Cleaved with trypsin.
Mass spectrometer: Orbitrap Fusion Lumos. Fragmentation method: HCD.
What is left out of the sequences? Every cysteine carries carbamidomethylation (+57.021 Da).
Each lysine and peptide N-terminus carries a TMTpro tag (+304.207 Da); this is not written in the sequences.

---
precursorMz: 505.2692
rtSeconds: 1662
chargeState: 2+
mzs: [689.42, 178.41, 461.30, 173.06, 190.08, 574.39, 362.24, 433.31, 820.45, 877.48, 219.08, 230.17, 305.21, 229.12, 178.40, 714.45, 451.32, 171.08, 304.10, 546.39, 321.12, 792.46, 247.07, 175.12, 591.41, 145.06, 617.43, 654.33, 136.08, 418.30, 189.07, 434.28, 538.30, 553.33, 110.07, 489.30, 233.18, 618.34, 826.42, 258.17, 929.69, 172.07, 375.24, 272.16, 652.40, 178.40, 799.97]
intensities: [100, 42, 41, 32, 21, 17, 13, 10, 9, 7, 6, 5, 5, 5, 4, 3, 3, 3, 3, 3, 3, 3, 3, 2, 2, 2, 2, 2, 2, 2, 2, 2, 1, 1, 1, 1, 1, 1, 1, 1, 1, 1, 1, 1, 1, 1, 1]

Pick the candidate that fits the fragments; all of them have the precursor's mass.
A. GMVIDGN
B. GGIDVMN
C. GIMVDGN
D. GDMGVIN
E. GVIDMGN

(E)
A count of matched b and y ions gives 4 for A, 2 for B, 4 for C, 2 for D and 8 for E.

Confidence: 0.99
Labelled peaks: y2-H2O 172.07 | y2-NH3 173.06 | internal MG 189.07 | y2 190.08 | internal DM-CO 219.08 | internal ID 229.12 | internal DM 247.07 | y3-NH3 304.10 | intact tag 305.21 | y3 321.12 | b1 362.24 | a2 433.31 | b2 461.30 | a3 546.39 | b3 574.39 | b4 689.42 | a5 792.46 | b5 820.45 | b6 877.48